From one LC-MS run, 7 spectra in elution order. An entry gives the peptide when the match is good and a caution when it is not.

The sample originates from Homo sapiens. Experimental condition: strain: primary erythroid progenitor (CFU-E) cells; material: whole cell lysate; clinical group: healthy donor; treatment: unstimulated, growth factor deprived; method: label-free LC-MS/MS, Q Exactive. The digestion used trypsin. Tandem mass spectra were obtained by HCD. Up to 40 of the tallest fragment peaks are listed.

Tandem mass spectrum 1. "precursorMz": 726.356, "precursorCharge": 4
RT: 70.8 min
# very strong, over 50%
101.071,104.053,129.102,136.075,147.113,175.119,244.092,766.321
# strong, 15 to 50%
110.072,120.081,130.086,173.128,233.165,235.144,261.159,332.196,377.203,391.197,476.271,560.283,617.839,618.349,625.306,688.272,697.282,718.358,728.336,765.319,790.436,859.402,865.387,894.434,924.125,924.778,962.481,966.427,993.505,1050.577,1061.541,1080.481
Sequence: MPSHQGAEQQQQQHHVFISQVVTEK selected as M+1, probability 25%; MPSHQGAEQQ[+0.9840]QQQHHVFISQVVTEK, probability 10%; MPSHQGAEQQQ[+0.9840]QQHHVFISQVVTEK, probability 10%; MPSHQGAEQQQQ[+0.9840]QHHVFISQVVTEK, probability 10%; other, probability 45%
Fragment assignments (top candidate):
  101.071 imm Q
  104.053 imm M
  110.072 imm H
  120.081 imm F
  129.102 y1-H2O
  130.086 y1-NH3
  147.113 y1
  377.203 y3
  476.271 y4
  790.436 y7
  924.125 y24 3+
  1050.577 y9

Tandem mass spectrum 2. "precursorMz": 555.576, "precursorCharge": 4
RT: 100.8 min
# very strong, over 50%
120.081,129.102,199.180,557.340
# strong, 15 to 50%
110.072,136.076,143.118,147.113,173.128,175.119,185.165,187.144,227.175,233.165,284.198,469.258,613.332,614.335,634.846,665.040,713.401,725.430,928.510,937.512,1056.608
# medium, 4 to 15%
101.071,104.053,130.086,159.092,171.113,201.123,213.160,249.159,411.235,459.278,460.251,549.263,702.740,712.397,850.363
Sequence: ILSTIDRELLKPN[+0.9840]ASVALHK, probability 90%
Calculated mass: 2218.2685 Da
Protein: 26S proteasome regulatory subunit 6B (PSMC4, P43686)
Fragment assignments:
  110.072 imm H
  129.102 y1-H2O
  130.086 y1-NH3
  147.113 y1
  199.180 a2
  227.175 b2
  284.198 VAL internal
  460.251 y9-H2O 2+
  469.258 y9 2+
  665.040 y18 3+
  702.740 y19 3+
  725.430 y7
  928.510 b8
  937.512 y9

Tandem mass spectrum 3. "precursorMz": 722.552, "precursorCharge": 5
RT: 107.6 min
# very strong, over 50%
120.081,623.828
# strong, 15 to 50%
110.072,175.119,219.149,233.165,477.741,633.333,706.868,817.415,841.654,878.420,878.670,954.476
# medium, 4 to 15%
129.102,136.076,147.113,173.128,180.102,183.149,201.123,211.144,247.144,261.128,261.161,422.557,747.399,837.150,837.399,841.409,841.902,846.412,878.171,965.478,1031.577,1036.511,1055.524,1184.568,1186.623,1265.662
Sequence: VFEM[+15.9949]SQDKNLYHNLC[+57.0215]TSLFPTIHGNDEVKR, probability 60%; other, probability 40%
Fragment assignments:
  110.072 imm H
  120.081 imm F
  136.076 imm Y
  173.128 SL-CO internal
  175.119 y1
  201.123 SL internal
  219.149 a2
  233.165 LF-CO internal
  247.144 b2
  261.161 LF internal
  422.557 y11 3+
  477.741 y8 2+
  633.333 y11 2+
  706.868 y12 2+
  817.415 y7
  954.476 y8
  1265.662 y11

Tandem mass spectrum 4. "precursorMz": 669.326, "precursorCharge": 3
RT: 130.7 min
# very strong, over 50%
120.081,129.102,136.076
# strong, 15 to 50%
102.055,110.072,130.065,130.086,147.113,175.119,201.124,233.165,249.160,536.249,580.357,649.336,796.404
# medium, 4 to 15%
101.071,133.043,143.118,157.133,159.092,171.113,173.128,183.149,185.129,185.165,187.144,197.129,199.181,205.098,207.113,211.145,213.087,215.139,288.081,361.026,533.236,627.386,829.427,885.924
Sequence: YIGFETVN[+0.9840]GDIFIC[+57.0215]TQK, probability 90%
Calculated mass: 2004.9503 Da
Protein: Leucine--tRNA ligase, cytoplasmic (LARS1, Q9P2J5)
Fragment assignments:
  101.071 imm Q
  102.055 imm E
  120.081 imm F
  129.102 y1-H2O
  130.086 y1-NH3
  133.043 imm C(cam)
  136.076 imm Y
  147.113 y1
  249.160 a2
  288.081 N[+0.9840]GD internal
  536.249 y4
  649.336 y5
  796.404 y6

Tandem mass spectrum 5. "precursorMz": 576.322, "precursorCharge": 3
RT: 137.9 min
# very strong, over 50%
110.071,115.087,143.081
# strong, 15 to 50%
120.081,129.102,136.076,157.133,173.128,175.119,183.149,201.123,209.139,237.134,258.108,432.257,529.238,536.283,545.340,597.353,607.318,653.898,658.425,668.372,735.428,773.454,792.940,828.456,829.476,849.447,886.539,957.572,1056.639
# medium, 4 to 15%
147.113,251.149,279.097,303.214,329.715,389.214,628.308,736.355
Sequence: AADYLHVALDLLERK, probability 99%
Calculated mass: 1725.9414 Da
Protein: Myeloperoxidase (MPO, P05164)
Fragment assignments:
  110.071 imm H
  115.087 a2
  129.102 y1-H2O
  136.076 imm Y
  143.081 b2
  147.113 y1
  209.139 HV-CO internal
  237.134 HV internal
  251.149 LH internal
  258.108 b3
  279.097 DY internal
  303.214 y2
  329.715 y5 2+
  432.257 y3
  529.238 DYLH internal
  545.340 y4
  597.353 y10 2+
  653.898 y11 2+
  658.425 y5
  735.428 y12 2+
  773.454 y6
  792.940 y13 2+
  828.456 y14 2+
  886.539 y7
  957.572 y8
  1056.639 y9

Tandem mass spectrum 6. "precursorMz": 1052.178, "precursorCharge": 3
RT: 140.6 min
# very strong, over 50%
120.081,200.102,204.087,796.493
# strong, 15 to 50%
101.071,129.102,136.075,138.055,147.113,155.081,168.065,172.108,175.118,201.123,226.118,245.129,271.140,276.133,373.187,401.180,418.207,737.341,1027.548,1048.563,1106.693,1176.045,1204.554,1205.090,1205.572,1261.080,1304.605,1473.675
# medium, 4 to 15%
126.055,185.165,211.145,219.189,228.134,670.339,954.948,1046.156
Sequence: QAAFQSLGPFISTFANPSSSGQYFKEESK selected as M+1, probability 90%
Calculated mass: 3152.5091 Da
Protein: Serine/threonine-protein phosphatase 4 regulatory subunit 1 (PPP4R1, Q8TF05)
Fragment assignments:
  101.071 a1
  120.081 imm F
  129.102 y1-H2O
  136.075 imm Y
  147.113 y1
  155.081 GP internal
  172.108 a2
  200.102 b2
  201.123 SL internal
  245.129 PF internal
  271.140 b3
  276.133 FQ internal
  401.180 b4-NH3
  418.207 b4
  737.341 y13 2+
  1046.156 p-NH3 3+
  1176.045 y21 2+
  1204.554 y22 2+
  1304.605 y24 2+
  1473.675 y13

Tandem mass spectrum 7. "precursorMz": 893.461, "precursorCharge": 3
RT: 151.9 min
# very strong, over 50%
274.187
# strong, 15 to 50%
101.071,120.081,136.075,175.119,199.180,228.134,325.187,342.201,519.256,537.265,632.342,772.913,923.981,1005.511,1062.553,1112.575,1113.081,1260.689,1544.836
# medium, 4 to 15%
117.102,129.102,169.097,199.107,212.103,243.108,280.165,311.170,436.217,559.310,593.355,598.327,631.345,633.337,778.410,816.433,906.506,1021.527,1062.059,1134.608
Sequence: EPVQTLYSQSPALELDKFLEDVR selected as M+1, probability 90%
Calculated mass: 2676.3647 Da
Protein: Nuclear receptor-binding protein (NRBP1, Q9UHY1)
Fragment assignments:
  101.071 imm Q
  120.081 imm F
  136.075 imm Y
  169.097 PA internal
  175.119 y1
  199.107 a2
  228.134 VQ internal
  274.187 y2
  325.187 PVQ internal
  436.217 b4-H2O
  537.265 b5-H2O
  631.345 y5
  632.342 y10 2+
  772.913 y13 2+
  778.410 y6
  816.433 y14 2+
  906.506 y7
  923.981 y16 2+
  1005.511 y17 2+
  1021.527 y8
  1062.059 y18 2+
  1062.553 y18 2+ M+1
  1112.575 y19 2+
  1113.081 y19 2+ M+1
  1134.608 y9
  1544.836 y13